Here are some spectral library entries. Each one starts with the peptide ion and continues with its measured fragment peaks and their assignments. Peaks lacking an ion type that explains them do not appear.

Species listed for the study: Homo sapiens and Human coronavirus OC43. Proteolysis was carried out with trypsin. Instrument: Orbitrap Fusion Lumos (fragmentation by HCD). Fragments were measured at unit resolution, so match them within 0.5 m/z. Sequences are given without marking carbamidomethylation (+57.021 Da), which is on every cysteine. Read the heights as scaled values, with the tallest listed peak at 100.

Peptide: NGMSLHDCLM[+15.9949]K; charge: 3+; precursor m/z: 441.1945
129.1 [66] (y1-H2O),
147.2 [62] (y1),
294.2 [28] (y2),
378.4 [34] (b7 2+),
407.2 [17] (y3),
410.3 [100] (y6 2+),
466.8 [26] (y7 2+),
510.4 [97] (y8 2+),
604.4 [59] (y10 2+),
682.2 [32] (y5),
755.3 [17] (b7),
819.2 [24] (y6)
P(correct): 99%

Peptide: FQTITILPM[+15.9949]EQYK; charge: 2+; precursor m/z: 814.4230
136.1 [26] (imm(Y)),
258.1 [8] (b2-H2O),
259.1 [16] (b2-NH3),
276.2 [54] (b2),
359.2 [37] (b3-H2O),
377.2 [30] (b3),
438.2 [8] (y3),
472.3 [19] (b4-H2O),
573.3 [10] (b5-H2O),
591.2 [9] (b5),
686.4 [12] (b6-H2O),
805.6 [9] (parent-H2O 2+),
811.3 [100] (y6),
812.3 [19] (y6 isotope),
896.5 [11] (b8-H2O),
897.4 [8] (b8-H2O isotope),
924.4 [47] (y7),
925.4 [14] (y7 isotope),
1033.6 [8] (a9),
1037.5 [19] (y8),
1138.5 [37] (y9),
1139.5 [22] (y9 isotope),
1251.6 [12] (y10),
1252.5 [9] (y10 isotope),
1352.7 [29] (y11),
1353.8 [16] (y11 isotope)
P(correct): 99%

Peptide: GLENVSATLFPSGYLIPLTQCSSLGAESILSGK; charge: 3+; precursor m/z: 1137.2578
204.1 [23] (y2),
291.2 [46] (y3),
404.2 [50] (y4),
414.2 [14] (b4),
496.3 [25] (b5-NH3),
513.1 [36] (b5),
514.2 [16] (b5 isotope),
517.2 [16] (y5),
600.2 [22] (b6),
604.3 [30] (y6),
605.4 [14] (y6 isotope),
654.2 [22] (b7-NH3),
733.3 [26] (y7),
755.3 [18] (b8-NH3),
804.3 [20] (y8),
861.2 [68] (y9),
874.6 [100] (y17 2+),
885.3 [23] (b9),
931.4 [31] (y18 2+),
974.5 [25] (y10),
1015.5 [47] (b10-NH3),
1016.7 [22] (b10-NH3 isotope),
1032.6 [27] (b10),
1061.5 [20] (y11),
1062.4 [16] (y11 isotope),
1148.5 [27] (y12),
1263.6 [16] (y24 2+),
1308.6 [33] (y13),
1418.6 [18] (b14-H2O or y14-H2O),
1537.8 [25] (y15),
1538.8 [24] (y15 isotope),
1747.9 [92] (y17)
P(correct): 99%

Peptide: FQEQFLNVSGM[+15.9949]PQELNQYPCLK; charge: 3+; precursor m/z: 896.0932
276.2 [33] (b2),
387.2 [10] (b3-H2O),
405.2 [16] (b3),
420.2 [9] (y3),
517.2 [100] (y4),
518.3 [42] (y4 isotope),
533.2 [9] (b4),
649.2 [8] (b11 2+),
652.2 [9] (a5),
663.3 [9] (y5-NH3 or b5-NH3),
680.3 [42] (y5 or b5),
695.2 [31] (y11 2+),
791.3 [8] (y6-NH3),
907.4 [15] (b7),
908.4 [9] (b7 isotope),
922.4 [31] (y7),
923.4 [18] (y7 isotope),
1035.4 [23] (y8),
1036.4 [16] (y8 isotope),
1150.5 [9] (b10),
1164.5 [30] (y9),
1165.5 [21] (y9 isotope),
1389.7 [40] (y11),
1390.7 [43] (y11 isotope)
P(correct): 99%